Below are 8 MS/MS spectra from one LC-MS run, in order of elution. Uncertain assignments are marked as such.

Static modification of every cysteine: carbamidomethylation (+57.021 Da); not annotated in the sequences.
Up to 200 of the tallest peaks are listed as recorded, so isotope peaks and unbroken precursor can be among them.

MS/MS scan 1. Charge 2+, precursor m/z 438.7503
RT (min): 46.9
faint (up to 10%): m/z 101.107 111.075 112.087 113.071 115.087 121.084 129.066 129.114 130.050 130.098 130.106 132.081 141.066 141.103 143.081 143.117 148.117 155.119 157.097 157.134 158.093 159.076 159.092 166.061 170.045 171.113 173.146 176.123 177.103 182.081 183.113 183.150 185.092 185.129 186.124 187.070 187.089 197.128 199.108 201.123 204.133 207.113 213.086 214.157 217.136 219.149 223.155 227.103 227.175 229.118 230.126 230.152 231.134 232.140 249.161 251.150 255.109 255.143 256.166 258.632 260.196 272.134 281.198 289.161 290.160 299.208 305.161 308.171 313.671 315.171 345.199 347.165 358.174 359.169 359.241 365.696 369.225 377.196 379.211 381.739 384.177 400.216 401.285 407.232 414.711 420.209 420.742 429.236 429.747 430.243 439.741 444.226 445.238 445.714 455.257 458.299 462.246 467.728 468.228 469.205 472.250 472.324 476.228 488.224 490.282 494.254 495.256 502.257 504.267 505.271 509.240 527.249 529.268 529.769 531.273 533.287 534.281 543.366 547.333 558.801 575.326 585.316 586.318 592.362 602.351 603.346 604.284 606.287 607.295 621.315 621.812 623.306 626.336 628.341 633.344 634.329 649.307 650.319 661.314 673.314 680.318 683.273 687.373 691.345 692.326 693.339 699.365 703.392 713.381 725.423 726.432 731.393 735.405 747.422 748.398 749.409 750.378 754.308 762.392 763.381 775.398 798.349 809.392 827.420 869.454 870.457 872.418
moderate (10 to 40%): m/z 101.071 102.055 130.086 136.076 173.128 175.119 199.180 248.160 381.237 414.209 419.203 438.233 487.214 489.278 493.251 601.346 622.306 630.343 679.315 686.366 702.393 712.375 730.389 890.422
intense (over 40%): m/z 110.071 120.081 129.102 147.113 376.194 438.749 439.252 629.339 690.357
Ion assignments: 101.107 immonium K, 112.087 immonium R-NH3, 120.081 immonium F, 121.084 immonium F isotope, 129.102 y1-H2O, 129.114 immonium R, 130.086 y1-NH3, 147.113 y1, 148.117 y1 isotope, 230.152 y2-H2O, 231.134 y2-NH3, 248.160 y2, 249.161 y2 isotope, 255.109 b2-NH3, 258.632 b4++, 272.134 b2, 315.171 b5++, 365.696 b6++, 381.237 y6++, 381.739 y6++ isotope, 419.203 b3, 420.209 b3 isotope, 429.747 p-H2O++, 438.749 p++, 439.252 p++ isotope, 458.299 y4, 601.346 a5, 602.351 a5 isotope, 629.339 b5, 630.343 b5 isotope, 702.393 a6, 703.392 a6 isotope, 712.375 b6-H2O, 713.381 b6-H2O isotope, 730.389 b6, 731.393 b6 isotope
Shortlist:
#1 DRFPLTK [fair, 80%]
Neutral mass: 875.486 Da

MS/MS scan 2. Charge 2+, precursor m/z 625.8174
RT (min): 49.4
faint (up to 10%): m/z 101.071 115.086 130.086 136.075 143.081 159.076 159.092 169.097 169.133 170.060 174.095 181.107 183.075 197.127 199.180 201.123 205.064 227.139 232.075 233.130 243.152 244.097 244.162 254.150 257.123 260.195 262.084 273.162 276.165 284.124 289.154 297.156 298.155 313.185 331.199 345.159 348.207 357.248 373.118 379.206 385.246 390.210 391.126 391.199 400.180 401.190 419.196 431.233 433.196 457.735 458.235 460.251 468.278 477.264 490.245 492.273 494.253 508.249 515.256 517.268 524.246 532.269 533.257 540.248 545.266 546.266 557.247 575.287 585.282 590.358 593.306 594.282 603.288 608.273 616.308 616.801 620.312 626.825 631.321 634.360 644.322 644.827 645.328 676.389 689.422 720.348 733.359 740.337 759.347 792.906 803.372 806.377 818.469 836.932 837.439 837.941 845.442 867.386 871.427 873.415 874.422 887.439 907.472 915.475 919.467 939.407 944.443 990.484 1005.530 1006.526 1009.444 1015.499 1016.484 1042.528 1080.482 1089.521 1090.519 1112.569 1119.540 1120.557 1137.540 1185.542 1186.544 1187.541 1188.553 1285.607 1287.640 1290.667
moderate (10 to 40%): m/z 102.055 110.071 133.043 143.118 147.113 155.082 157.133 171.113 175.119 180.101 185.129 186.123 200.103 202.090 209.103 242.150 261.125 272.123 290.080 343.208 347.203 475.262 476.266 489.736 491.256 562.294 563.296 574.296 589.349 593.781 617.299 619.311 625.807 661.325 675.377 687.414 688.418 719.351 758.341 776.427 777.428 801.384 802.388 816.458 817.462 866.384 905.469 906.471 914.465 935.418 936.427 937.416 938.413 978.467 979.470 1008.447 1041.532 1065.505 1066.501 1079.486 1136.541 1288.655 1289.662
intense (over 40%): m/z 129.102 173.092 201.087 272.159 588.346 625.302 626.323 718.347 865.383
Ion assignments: no assignments
Shortlist: not identified
Neutral mass: 1249.620 Da
Part of the spectrum fits: AEAQGKPADSTEVLQATR/3 at m/z 624.65, with 175.119 y1, 201.087 b2, 272.123 b3, 276.165 y2, 347.203 y3, 400.180 b4, 475.262 y4, 588.346 y5, 687.414 y6, 816.458 y7, 1185.542 b12

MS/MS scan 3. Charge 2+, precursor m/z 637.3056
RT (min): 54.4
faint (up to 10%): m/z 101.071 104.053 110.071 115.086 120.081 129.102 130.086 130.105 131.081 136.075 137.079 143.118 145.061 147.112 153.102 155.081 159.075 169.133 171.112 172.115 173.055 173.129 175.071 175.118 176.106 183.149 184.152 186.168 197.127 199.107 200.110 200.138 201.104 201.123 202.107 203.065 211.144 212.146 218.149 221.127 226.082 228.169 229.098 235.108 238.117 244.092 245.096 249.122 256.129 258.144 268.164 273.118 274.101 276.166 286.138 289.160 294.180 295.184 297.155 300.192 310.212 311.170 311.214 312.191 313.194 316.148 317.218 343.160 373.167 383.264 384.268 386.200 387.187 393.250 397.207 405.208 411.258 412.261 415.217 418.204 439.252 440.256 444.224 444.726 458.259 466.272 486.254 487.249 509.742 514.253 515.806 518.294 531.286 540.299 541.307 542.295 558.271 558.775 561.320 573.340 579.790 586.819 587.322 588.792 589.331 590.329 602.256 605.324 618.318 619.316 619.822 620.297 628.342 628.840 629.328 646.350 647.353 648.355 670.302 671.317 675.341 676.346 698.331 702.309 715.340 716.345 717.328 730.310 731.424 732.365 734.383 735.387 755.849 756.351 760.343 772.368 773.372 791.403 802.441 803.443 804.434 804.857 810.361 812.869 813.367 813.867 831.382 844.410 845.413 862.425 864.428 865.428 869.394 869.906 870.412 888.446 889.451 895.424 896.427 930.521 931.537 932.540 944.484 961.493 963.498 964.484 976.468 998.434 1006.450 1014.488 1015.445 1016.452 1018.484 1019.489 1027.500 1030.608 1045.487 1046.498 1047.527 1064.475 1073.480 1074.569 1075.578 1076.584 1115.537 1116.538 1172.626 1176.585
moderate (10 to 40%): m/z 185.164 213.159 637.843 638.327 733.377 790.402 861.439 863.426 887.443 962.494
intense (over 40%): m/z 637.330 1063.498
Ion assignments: 104.053 immonium M, 129.102 y1-H2O, 130.086 y1-NH3, 130.105 y1-H2O isotope, 131.081 a2, 147.112 y1, 159.075 b2, 200.138 y2-H2O, 201.123 y2-NH3, 218.149 y2, 238.117 b3-H2O, 256.129 b3, 387.187 y7-NH3++, 444.224 y8++, 444.726 y8++ isotope, 509.742 y9++, 558.271 y10++, 558.775 y10++ isotope, 561.320 y5, 773.372 y7-NH3, 887.443 y8, 888.446 y8 isotope, 889.451 y8 2nd isotope, 1018.484 y9, 1019.489 y9 isotope, 1115.537 y10, 1116.538 y10 isotope
Shortlist:
#1 ASPMPNDETLAK [fair, 70%]
Neutral mass: 1272.597 Da
Likely interfering peptide: TPIVESGGSGAGLK/2 at m/z 636.84, with 199.107 b2, 312.191 b3, 317.218 y3, 411.258 b4, 540.299 b5, 589.331 y7, 646.350 y8, 733.377 y9, 862.425 y10, 961.493 y11, 1074.569 y12

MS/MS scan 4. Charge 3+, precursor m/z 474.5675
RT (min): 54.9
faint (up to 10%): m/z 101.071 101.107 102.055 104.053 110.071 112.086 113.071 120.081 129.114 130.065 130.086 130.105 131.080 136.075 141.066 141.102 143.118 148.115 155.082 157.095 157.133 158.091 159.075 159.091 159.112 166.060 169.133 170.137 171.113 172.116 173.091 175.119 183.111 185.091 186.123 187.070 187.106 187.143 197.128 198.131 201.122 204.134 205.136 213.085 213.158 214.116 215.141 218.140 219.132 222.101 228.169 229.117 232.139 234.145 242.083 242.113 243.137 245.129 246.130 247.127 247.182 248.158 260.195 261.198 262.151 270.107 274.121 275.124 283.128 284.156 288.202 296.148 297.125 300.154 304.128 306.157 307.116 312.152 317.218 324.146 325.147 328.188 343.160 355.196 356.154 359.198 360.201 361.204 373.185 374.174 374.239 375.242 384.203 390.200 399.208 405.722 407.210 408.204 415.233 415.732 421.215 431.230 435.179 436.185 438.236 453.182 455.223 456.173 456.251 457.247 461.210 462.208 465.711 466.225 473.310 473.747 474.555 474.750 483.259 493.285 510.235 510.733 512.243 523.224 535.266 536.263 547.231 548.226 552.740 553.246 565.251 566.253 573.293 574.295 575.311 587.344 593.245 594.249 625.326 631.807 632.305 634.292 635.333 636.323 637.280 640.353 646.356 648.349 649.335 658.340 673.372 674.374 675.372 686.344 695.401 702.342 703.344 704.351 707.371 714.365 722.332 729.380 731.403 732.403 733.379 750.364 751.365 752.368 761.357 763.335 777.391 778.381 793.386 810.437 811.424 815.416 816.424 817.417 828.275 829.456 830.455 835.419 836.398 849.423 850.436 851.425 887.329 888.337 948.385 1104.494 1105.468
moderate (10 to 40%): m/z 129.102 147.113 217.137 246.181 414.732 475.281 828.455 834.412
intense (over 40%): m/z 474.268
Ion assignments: no assignments
Shortlist: no reliable match
Neutral mass: 1420.681 Da
Part of the spectrum fits: LGELQTMR/2 at m/z 474.25, with 171.113 b2, 175.119 y1, 300.154 b3, 306.157 y2, 407.210 y3, 535.266 y4, 648.349 y5, 777.391 y6, 834.412 y7

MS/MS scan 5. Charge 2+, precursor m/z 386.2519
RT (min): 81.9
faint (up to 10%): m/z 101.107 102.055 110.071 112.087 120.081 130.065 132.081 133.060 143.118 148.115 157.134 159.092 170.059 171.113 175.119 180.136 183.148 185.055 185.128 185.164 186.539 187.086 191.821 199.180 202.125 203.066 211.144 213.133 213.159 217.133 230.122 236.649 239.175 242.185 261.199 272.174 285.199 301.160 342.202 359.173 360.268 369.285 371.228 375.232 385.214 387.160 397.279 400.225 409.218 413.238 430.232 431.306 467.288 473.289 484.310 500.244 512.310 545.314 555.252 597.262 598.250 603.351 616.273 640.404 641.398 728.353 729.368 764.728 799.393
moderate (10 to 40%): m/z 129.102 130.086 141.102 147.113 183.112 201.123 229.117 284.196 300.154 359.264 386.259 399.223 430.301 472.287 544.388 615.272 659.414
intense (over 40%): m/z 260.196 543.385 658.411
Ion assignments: 101.107 immonium K, 129.102 y1-H2O, 130.086 y1-NH3, 143.118 internal AV-CO, 147.113 y1, 148.115 y1 isotope, 157.134 internal LA-CO, 171.113 internal AV, 185.128 internal LA, 185.164 internal VL-CO, 201.123 a2, 202.125 a2 isotope, 213.159 internal VL, 229.117 b2, 230.122 b2 isotope, 242.185 y2-H2O, 260.196 y2, 261.199 y2 isotope, 284.196 internal LAV, 285.199 internal LAV isotope, 300.154 internal DLA, 301.160 internal DLA isotope, 342.202 b3, 359.264 y3, 360.268 y3 isotope, 397.279 internal LAVL, 399.223 internal DLAV, 400.225 internal DLAV isotope, 413.238 b4, 430.301 y4, 431.306 y4 isotope, 484.310 a5, 512.310 b5, 543.385 y5, 544.388 y5 isotope, 640.404 y6-H2O, 658.411 y6, 659.414 y6 isotope
Shortlist:
#1 IDLAVLK [good, 90%]
Modifications: none | Species: Rhizobium johnstonii | Neutral mass: 770.489 Da

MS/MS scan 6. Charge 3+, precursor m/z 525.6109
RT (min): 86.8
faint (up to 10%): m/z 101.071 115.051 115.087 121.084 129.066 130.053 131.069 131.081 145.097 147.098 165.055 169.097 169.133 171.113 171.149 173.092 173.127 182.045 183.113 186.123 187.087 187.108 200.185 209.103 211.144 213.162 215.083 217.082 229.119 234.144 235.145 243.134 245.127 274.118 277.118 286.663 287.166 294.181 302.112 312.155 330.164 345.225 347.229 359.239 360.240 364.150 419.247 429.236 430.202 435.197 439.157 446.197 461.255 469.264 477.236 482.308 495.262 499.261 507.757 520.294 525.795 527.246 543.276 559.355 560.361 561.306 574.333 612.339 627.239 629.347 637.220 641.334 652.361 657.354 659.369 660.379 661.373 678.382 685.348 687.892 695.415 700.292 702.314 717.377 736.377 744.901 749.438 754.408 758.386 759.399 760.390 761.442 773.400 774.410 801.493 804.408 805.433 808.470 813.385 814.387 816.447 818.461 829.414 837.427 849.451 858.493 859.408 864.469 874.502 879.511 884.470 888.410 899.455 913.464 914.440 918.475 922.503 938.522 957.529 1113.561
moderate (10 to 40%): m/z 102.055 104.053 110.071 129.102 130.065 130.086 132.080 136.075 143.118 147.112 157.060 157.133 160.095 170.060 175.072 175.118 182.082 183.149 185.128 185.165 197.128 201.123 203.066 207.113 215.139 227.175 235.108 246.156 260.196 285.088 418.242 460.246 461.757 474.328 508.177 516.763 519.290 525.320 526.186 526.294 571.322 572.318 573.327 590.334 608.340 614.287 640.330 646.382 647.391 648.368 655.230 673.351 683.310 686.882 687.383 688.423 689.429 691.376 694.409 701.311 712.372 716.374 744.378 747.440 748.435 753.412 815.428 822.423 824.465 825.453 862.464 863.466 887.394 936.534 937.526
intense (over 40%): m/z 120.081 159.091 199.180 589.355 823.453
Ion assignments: 129.102 y1-H2O, 130.086 y1-NH3, 147.112 y1, 159.091 immonium W, 160.095 immonium W isotope, 175.072 a2, 203.066 b2, 260.196 y2, 312.155 internal DTI-H2O, 330.164 internal DTI, 429.236 y7-NH3++, 435.197 b8-H2O++, 446.197 b4, 474.328 y4, 589.355 y5, 614.287 b6, 683.310 b7-H2O, 686.882 y12++, 687.383 y12++ isotope, 688.423 y6, 689.429 y6 isotope, 859.408 a8, 874.502 y7, 887.394 b8
Shortlist:
#1 SDSRPASWVDTIIK [firm, 99%]
Modifications: none | Neutral mass: 1573.811 Da
Likely interfering peptide: HADDSEPLSM[Oxidation]LAFK/3 at m/z 526.25, with 209.103 b2, 294.181 y2, 439.157 b4, 526.186 b5, 655.230 b6, 712.372 y6, 825.453 y7, 922.503 y8

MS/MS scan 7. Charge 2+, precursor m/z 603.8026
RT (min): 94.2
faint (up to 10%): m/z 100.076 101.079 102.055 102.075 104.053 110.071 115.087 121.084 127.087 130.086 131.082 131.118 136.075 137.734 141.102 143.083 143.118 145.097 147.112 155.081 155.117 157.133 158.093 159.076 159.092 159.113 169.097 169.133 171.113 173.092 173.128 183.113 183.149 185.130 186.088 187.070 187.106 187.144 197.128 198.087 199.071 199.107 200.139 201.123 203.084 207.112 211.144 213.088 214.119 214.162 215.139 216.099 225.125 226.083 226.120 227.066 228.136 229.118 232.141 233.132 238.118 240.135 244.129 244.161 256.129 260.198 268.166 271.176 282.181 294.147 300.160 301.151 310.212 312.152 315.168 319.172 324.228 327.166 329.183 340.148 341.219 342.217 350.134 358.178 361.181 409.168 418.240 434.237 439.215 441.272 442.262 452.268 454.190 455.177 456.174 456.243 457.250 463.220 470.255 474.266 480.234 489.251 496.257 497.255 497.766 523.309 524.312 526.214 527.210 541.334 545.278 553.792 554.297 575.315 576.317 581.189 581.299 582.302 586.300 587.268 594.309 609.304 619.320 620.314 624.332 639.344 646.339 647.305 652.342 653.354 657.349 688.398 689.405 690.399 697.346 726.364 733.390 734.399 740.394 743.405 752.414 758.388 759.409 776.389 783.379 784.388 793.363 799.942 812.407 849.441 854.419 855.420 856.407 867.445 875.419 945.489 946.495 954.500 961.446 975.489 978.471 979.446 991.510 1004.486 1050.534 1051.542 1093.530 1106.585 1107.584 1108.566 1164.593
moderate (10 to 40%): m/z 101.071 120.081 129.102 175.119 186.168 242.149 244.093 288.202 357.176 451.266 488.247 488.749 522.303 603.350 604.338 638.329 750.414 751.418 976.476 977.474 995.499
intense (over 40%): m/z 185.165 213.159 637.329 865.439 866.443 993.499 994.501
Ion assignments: no assignments
Shortlist: no peptide assigned
Neutral mass: 1205.591 Da
Part of the spectrum fits: VLQDIDAYLR/2 at m/z 603.33, with 175.119 y1, 213.159 b2, 288.202 y2, 341.219 b3, 451.266 y3, 456.243 b4, 522.303 y4, 637.329 y5, 750.414 y6, 865.439 y7, 993.499 y8, 1106.585 y9

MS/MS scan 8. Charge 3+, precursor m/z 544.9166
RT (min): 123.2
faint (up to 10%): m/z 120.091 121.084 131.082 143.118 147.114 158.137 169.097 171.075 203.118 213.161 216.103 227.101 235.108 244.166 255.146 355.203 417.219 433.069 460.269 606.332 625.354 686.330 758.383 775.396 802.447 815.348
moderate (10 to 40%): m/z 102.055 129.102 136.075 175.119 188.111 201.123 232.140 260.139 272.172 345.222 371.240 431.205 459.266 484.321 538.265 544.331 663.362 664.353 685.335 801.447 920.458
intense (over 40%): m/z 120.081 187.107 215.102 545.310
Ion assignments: no assignments
Shortlist: unknown
Neutral mass: 1631.728 Da

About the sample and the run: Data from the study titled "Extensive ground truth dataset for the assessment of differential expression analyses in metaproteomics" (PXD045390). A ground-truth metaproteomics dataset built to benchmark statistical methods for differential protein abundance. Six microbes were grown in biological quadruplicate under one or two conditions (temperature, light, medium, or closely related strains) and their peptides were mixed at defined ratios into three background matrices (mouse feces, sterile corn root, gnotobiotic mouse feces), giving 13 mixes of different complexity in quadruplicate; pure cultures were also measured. The protease here was trypsin. Run on Orbitrap Exploris 480, fragmented with HCD.